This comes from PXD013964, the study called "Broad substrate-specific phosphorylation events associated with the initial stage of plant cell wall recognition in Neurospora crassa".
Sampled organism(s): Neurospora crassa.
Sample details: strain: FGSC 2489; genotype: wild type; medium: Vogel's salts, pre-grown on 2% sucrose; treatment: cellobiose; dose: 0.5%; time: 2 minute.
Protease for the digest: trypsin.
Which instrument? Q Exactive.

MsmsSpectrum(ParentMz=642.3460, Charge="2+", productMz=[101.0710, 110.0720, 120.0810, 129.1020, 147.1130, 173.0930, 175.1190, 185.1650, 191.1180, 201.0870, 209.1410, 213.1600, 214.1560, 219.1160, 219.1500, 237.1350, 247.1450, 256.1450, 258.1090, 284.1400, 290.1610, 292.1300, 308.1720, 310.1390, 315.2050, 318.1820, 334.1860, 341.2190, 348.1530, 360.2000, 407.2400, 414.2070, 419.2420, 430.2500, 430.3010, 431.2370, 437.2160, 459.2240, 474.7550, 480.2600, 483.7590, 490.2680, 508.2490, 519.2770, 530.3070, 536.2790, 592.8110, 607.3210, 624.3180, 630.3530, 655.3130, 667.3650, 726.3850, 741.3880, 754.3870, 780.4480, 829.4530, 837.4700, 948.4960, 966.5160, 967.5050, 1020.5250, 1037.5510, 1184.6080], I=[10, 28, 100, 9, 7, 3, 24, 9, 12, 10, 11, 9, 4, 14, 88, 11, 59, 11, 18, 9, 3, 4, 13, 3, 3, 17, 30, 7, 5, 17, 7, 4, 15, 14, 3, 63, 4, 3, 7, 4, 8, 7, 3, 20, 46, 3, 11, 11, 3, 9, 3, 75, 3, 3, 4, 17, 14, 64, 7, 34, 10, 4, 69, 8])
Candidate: VFAEGLHVAGQR (confidence 99%)
Formula: C57H90N18O16; Backbone bonds with an ion: 10 of 11; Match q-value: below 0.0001; Protein match: Profilin (NCU06397, V5IQ46); Species: Neurospora crassa; Order not shown by the fragments: G10-Q11
Marked peaks: imm F (120.0810), a(2) (219.1500), y(6) (667.3650), y(10) (1037.5510), y(8) (837.4700), y(4) (431.2370), b(2) (247.1450), y(5) (530.3070), y(9) (966.5160), y(6)²⁺ (334.1860), imm H (110.0720), y(1) (175.1190), y(10)²⁺ (519.2770), AEG internal (258.1090), y(7) (780.4480), y(3) (360.2000), b(3) (318.1820), y(8)²⁺ (419.2420), GLH internal (308.1720), HV internal (237.1350), HV-CO internal (209.1410), y(11)²⁺ (592.8110), imm Q (101.0710), AE internal (201.0870), y(11) (1184.6080), y(9)²⁺ (483.7590), y(9)-H2O (948.4960), GLHV internal (407.2400), y(9)-H2O²⁺ (474.7550), FAE internal (348.1530), y(4)-NH3 (414.2070), b(7) (754.3870), EGLH internal (437.2160), y(10)-NH3 (1020.5250), AE-CO internal (173.0930)